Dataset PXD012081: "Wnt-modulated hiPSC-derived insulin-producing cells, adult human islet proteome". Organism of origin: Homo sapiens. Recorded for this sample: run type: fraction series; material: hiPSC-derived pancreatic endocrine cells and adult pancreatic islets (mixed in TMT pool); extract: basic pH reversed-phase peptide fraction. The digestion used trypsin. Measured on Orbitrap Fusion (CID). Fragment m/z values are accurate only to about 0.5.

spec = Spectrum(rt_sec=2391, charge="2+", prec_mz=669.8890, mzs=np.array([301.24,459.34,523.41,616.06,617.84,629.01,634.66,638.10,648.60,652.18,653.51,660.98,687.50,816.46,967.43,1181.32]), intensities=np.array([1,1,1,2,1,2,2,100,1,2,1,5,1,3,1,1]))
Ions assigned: 523.41 y_2+ +M[Oxidation]K[TMT6plex]; 652.18 y_3+ +E; 301.24 b_1+ +[TMT6plex]-A; 687.50 b_5+; 816.46 b_6+ +E; 660.98 precursor-H2O++
Peptide: [TMT6plex]-AATTIEM[Oxidation]K[TMT6plex]
Estimated confidence: very likely, 90%
Alternatives: none in contention
Molecular formula: C52[13C]8H105N11[15N]2O18S
Precursor mass error: +0.3 ppm
Explained intensity: 10%
Bonds covered: 3 of 7
Protein's organism: Homo sapiens